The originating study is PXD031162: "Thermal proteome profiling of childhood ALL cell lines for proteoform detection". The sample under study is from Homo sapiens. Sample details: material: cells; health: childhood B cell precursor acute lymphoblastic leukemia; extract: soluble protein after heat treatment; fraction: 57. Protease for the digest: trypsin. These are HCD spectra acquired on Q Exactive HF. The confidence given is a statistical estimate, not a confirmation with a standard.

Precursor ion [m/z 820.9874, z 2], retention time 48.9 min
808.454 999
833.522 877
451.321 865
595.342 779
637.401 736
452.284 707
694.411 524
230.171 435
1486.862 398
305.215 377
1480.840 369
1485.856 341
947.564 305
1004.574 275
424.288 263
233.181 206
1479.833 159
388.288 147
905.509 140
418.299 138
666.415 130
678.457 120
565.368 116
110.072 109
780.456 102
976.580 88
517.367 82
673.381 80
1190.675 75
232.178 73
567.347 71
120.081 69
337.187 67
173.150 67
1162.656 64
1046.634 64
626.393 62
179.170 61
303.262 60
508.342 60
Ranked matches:
* (tmtpro)-FE(me)VNPVWK(tmtpro) (0.90)
Mods: a TMTpro tag on the N-terminus, methylation on E2 and a TMTpro tag on K8
Formula: C67[13C]14H123N13[15N]4O18
Mass error: +1.2 ppm
Backbone bonds with an ion: 7 of 7
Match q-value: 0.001
Protein match: CTP synthase 1 (CTPS1, P17812)
Protein positions: 482-489
Species: Homo sapiens
Fragment ions:
808.454 999 (b4)
833.522 877 (y4)
451.321 865 (y1)
595.342 779 (b2)
637.401 736 (y2)
452.284 707 (b1)
694.411 524 (b3)
230.171 435 (unassigned)
1486.862 398 (unassigned)
305.215 377 (intact tag)
1480.840 369 (unassigned)
1485.856 341 (unassigned)
947.564 305 (y5)
1004.574 275 (b6)
424.288 263 (a1)
233.181 206 (unassigned)
1479.833 159 (unassigned)
388.288 147 (unassigned)
905.509 140 (b5)
418.299 138 (unassigned)
666.415 130 (a3)
678.457 120 (unassigned)
565.368 116 (unassigned)
110.072 109 (unassigned)
780.456 102 (a4)
976.580 88 (a6)
517.367 82 (unassigned)
673.381 80 (unassigned)
1190.675 75 (unassigned)
232.178 73 (unassigned)
567.347 71 (a2)
120.081 69 (Imm-F)
337.187 67 (unassigned)
173.150 67 (unassigned)
1162.656 64 (unassigned)
1046.634 64 (y6)
626.393 62 (unassigned)
179.170 61 (unassigned)
303.262 60 (unassigned)
508.342 60 (unassigned)